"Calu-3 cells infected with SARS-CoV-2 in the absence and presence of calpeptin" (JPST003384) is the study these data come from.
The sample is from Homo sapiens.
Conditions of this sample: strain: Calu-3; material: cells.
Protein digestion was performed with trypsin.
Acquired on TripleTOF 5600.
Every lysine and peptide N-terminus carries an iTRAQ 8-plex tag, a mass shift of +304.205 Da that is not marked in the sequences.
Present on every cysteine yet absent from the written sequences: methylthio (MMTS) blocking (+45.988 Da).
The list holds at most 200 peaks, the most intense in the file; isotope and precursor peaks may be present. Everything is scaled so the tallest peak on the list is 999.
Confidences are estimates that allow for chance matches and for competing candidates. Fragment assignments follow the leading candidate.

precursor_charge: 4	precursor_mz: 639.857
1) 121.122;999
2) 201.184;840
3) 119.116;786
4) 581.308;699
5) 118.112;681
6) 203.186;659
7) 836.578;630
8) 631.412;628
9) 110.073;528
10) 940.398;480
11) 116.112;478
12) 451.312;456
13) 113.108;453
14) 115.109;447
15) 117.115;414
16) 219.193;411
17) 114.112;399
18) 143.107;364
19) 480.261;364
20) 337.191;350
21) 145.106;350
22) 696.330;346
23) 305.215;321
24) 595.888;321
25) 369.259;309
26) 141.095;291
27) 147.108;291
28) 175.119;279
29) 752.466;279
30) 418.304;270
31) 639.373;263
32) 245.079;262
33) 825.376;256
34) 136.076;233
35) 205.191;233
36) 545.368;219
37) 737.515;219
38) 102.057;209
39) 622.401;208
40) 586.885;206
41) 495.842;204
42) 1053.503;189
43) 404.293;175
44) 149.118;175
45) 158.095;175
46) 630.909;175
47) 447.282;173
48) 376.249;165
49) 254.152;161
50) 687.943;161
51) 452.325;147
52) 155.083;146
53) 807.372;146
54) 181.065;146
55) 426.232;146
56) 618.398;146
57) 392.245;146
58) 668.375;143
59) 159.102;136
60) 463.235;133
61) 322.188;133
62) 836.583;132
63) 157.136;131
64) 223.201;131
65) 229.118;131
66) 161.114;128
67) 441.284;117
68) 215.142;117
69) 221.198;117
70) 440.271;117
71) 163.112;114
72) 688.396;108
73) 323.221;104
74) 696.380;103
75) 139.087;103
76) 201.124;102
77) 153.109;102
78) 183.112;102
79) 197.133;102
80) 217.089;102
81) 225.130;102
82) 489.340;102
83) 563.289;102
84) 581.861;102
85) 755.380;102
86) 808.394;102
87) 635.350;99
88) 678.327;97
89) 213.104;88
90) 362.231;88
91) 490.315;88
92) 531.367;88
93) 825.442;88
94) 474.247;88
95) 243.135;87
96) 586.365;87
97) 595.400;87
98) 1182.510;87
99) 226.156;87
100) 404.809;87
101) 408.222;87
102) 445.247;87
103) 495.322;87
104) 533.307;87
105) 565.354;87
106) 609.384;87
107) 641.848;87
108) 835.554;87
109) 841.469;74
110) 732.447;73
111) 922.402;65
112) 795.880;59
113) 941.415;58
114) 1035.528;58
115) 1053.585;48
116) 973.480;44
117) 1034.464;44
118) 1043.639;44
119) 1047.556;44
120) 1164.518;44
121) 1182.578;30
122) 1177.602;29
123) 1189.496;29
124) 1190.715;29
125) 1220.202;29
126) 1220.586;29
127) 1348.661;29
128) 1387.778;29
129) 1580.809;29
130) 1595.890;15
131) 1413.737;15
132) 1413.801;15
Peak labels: [(175.12, "y(1)"), (322.19, "y(2)"), (480.26, "y(4)"), (581.31, "y(5)"), (696.33, "y(6)"), (825.38, "y(7)"), (940.40, "y(8)"), (1053.50, "y(9)"), (1182.51, "y(10)"), (737.52, "b(1)"), (369.26, "b(1)^2+"), (836.58, "b(2)"), (545.37, "b(5)^2+"), (595.89, "b(6)^2+"), (631.41, "b(7)^2+"), (687.94, "b(8)^2+"), (752.47, "b(9)^2+"), (158.10, "y(1)-NH3"), (463.24, "y(4)-NH3"), (563.29, "y(5)-H2O"), (678.33, "y(6)-H2O"), (807.37, "y(7)-H2O"), (922.40, "y(8)-H2O"), (1164.52, "y(10)-H2O"), (1348.66, "y(12)-H2O"), (586.89, "b(6)-H2O^2+"), (622.40, "b(7)-H2O^2+"), (635.35, "precursor-H2O^4+"), (254.15, "internal VPG"), (426.23, "internal PGVTA"), (305.22, "whole tag"), (113.11, "tag reporter"), (114.11, "tag reporter"), (115.11, "tag reporter"), (116.11, "tag reporter"), (117.12, "tag reporter"), (118.11, "tag reporter"), (119.12, "tag reporter"), (121.12, "tag reporter")]
Sequences that fit:
1. KVPGVTAIELDEDTGTFR | 99%
PTMs: only the fixed ones
Molecular formula: C99[13C]14H186N28[15N]2O36
Theoretical neutral mass: 2555.4056 Da
Intensity explained: 46%
Bonds covered: 14 of 17
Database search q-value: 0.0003
Protein match: RNA-binding protein FXR1 (FXR1, P51114)
Taxon: Homo sapiens
Measured neutral mass: 2555.399 Da
Residues the ladder does not order: P3-V5, G15-T16